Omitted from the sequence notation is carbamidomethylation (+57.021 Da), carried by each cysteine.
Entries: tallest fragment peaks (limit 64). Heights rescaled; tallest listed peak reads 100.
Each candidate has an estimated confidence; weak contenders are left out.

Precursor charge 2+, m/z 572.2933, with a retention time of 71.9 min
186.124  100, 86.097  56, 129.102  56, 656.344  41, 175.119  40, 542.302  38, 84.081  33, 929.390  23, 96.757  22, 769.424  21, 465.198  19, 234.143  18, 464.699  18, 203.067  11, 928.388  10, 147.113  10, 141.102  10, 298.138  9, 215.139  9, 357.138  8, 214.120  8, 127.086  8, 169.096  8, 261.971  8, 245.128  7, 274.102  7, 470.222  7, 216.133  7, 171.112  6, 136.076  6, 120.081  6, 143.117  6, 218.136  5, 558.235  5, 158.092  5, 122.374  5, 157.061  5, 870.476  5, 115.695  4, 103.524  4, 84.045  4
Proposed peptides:
1. SDATLNPNGVR | 0.99
Calculated mass: 1142.5680 Da | Explained intensity: 35% | Bond coverage: 6 of 10 | Protein match: Acetoacetyl-CoA synthetase (TRIADDRAFT_26822, B3RZ05)
Ion assignments: immonium L/I at 86.097, y1-NH3 at 158.092, y1 at 175.119, b2 at 203.067, b3 at 274.102, b4-H2O at 357.138, b5-H2O at 470.222, y5 at 542.302, y6 at 656.344, y7 at 769.424, y8 at 870.476

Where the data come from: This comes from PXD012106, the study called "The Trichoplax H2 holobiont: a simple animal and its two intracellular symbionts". Source organism: Trichoplax sp. H2. Conditions of this sample: material: whole animals. The proteins were cleaved with trypsin. Spectra from Q Exactive, fragmentation method HCD.